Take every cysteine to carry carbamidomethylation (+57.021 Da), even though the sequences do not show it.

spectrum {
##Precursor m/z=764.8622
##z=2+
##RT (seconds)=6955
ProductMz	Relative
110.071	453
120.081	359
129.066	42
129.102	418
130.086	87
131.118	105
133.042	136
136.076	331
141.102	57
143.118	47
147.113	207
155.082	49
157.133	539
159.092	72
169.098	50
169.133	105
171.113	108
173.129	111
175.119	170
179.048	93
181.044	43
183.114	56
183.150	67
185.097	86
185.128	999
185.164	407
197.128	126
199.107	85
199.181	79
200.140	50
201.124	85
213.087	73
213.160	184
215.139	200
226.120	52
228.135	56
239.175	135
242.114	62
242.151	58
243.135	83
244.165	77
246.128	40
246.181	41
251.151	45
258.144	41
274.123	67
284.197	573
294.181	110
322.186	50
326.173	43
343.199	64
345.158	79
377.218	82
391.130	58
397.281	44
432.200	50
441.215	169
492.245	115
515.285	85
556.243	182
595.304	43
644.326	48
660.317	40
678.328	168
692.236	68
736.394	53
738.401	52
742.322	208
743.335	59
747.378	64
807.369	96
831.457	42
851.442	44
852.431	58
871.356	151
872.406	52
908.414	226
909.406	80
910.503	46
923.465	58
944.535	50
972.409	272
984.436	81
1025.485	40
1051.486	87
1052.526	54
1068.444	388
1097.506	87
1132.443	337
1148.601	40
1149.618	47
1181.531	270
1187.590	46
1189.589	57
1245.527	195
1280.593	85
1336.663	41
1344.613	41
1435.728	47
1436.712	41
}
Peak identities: 120.08 -> immonium F; 129.10 -> y1-H2O; 130.09 -> y1-NH3; 133.04 -> immonium C(cam); 147.11 -> y1; 157.13 -> a2; 159.09 -> immonium W; 185.13 -> b2; 284.20 -> b3; 294.18 -> y2; 377.22 -> y3-CH4SO; 391.13 -> int(CTE); 397.28 -> b4; 441.22 -> y3; 492.25 -> y4-CH4SO; 556.24 -> y4; 678.33 -> y5-CH4SO; 742.32 -> y5; 807.37 -> y6-CH4SO; 908.41 -> y7-CH4SO; 972.41 -> y7; 1068.44 -> y8-CH4SO; 1132.44 -> y8; 1181.53 -> y9-CH4SO; 1245.53 -> y9; 1280.59 -> y10-CH4SO
Putative peptide: ALVICTEWDM[Oxidation]FK
Estimated probability: 99%
Mods: oxidation on M10 | Elemental formula: C69H105N15O20S2 | Monoisotopic mass: 1527.7102 Da | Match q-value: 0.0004 | Precursor neutral mass: 1527.710 Da | Peptide ends: one end was not made by the enzyme | Residues the ladder does not order: A1-L2, T6-E7

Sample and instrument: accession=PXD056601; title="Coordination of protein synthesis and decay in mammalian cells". The biological material was derived from Mus musculus. Digested with trypsin. Instrument and fragmentation method: Orbitrap Exploris 480, HCD.